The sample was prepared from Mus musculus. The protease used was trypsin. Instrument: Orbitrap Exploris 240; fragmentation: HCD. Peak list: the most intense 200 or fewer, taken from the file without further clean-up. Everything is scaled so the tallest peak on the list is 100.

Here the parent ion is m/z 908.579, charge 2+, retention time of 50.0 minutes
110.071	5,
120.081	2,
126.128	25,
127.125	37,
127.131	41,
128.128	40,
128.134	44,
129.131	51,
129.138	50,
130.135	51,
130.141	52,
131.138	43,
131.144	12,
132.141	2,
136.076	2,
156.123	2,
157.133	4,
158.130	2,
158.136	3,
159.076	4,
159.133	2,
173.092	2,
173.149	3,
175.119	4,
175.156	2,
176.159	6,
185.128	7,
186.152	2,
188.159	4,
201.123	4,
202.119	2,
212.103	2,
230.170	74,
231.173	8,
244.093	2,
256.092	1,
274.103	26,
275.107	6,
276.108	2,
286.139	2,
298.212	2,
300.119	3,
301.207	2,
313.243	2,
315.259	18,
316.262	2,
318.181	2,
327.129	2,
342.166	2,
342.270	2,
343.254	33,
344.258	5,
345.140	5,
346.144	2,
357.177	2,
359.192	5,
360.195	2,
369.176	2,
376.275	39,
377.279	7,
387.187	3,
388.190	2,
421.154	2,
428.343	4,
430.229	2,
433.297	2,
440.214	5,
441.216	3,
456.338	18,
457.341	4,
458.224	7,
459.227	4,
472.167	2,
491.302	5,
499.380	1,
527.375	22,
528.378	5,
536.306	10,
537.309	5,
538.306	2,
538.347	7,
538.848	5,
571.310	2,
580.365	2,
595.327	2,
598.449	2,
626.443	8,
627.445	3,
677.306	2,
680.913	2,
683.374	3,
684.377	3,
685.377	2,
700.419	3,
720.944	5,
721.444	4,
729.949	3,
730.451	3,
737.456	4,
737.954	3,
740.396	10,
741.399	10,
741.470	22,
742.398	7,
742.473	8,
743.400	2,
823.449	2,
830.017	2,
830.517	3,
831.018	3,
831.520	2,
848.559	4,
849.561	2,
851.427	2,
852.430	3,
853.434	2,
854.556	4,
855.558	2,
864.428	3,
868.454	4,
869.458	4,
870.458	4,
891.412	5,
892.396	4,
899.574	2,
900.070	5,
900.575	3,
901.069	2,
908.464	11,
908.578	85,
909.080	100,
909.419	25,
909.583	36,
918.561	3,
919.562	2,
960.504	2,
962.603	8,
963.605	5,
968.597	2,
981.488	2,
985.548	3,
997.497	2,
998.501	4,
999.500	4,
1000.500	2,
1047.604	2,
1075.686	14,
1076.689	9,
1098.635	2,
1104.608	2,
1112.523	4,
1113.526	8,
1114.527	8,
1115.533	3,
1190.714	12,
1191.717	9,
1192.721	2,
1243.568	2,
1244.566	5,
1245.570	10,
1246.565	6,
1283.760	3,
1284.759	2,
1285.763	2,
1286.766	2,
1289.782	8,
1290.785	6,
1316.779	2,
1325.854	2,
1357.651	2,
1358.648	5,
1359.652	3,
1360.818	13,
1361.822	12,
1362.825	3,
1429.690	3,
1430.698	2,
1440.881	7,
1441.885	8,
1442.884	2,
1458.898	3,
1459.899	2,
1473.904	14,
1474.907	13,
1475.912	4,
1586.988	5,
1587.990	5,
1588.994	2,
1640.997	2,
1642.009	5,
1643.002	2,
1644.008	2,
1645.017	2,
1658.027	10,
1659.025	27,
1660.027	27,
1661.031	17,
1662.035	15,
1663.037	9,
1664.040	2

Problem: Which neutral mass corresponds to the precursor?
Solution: Taking the proton mass 1.00728 off the m/z and then multiplying by 2 gives 1815.143 Da.

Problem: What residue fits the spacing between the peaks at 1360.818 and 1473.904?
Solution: The two peaks differ by 113.086; this matches leucine or isoleucine (L/I), residue mass 113.084.

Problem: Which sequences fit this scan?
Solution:
#1 [+229.1629]-IIAVDINK[+229.1629]DK[+229.1629] (secure)

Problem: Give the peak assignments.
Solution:
* 909.08 = precursor++ iso1
* 908.58 = precursor++
* 230.17 = tag ion
* 130.14 = tag reporter
* 130.14 = tag reporter
* 129.13 = tag reporter
* 129.14 = tag reporter
* 128.13 = tag reporter
* 131.14 = tag reporter
* 127.13 = tag reporter
* 128.13 = tag reporter
* 376.28 = y1
* 127.13 = tag reporter
* 909.58 = precursor++ iso2
* 343.25 = b1
* 126.13 = tag reporter
* 741.47 = b5
* 527.38 = b3
* 456.34 = b2
* 315.26 = a1
* 1473.90 = y9
* 1075.69 = y5
* 1474.91 = y9 iso1
* 1360.82 = y8
* 1190.71 = y6
* 1361.82 = y8 iso1
* 131.14 = tag reporter
* 1076.69 = y5 iso1
* 1191.72 = y6 iso1
* 742.47 = b5 iso1
* 1441.89 = b9 iso1
* 962.60 = y4
* 626.44 = b4
* 231.17 = tag ion iso1
* 1289.78 = y7
* 185.13 = internal IA
* 377.28 = y1 iso1
* 1440.88 = b9
* 538.35 = y5++
* 1290.79 = y7 iso1
* 491.30 = y2
* 528.38 = b3 iso1
* 720.94 = b9++
* 344.26 = b1 iso1
* 900.07 = precursor-NH3++
* 538.85 = y5++ iso1
* 963.61 = y4 iso1
* 721.44 = b9++ iso1
* 848.56 = y3
* 737.46 = y9++
* 157.13 = internal IA-CO
* 1475.91 = y9 iso2
* 457.34 = b2 iso1
* 428.34 = a2
* 854.56 = b6
* 627.45 = b4 iso1
* 737.95 = y9++ iso1
* 900.58 = precursor-NH3++ iso1
* 700.42 = internal DINK[+229.1629]
* 1362.83 = y8 iso2
* 286.14 = internal AVD
* 849.56 = y3 iso1
* 1442.88 = b9 iso2
* 316.26 = a1 iso1
* 968.60 = b7
* 855.56 = b6 iso1
* 899.57 = precursor-H2O++
* 901.07 = precursor-NH3++ iso2
* 1192.72 = y6 iso2
* 132.14 = tag reporter iso1
* 1325.85 = b8
* 598.45 = a4
* 680.91 = y8++
* 499.38 = a3

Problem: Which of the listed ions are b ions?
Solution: b1, b2, b3, b4, b5, b6, b7, b8 and b9.

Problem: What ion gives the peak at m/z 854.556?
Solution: You are looking at b6 at m/z 854.556, which corresponds to the first 6 residues (IIAVDI), charge 1+.